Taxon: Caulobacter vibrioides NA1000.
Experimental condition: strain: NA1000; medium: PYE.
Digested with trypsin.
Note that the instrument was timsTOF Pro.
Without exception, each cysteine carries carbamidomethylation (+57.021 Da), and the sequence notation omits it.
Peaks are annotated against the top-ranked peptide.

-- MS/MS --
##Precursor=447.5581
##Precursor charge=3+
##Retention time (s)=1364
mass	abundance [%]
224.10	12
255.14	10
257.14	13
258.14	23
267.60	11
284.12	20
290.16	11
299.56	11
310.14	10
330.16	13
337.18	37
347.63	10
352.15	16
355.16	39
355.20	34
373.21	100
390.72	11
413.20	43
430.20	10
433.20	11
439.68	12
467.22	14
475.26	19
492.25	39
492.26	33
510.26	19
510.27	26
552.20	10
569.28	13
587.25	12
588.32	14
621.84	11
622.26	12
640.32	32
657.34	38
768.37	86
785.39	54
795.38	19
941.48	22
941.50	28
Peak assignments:
373.21 y3
510.26 y4
657.34 y5
785.39 y6
941.48 y8
258.14 y2-H2O
355.20 y3-H2O
492.26 y4-H2O
768.37 y6-NH3
Rank 1: DNVAGVQFHPEK
Assignment confidence: 0.90
Also possible: none found
Modifications: none; Matched intensity: 43%; Cleavages seen: 5 of 11; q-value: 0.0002; Species: Caulobacter vibrioides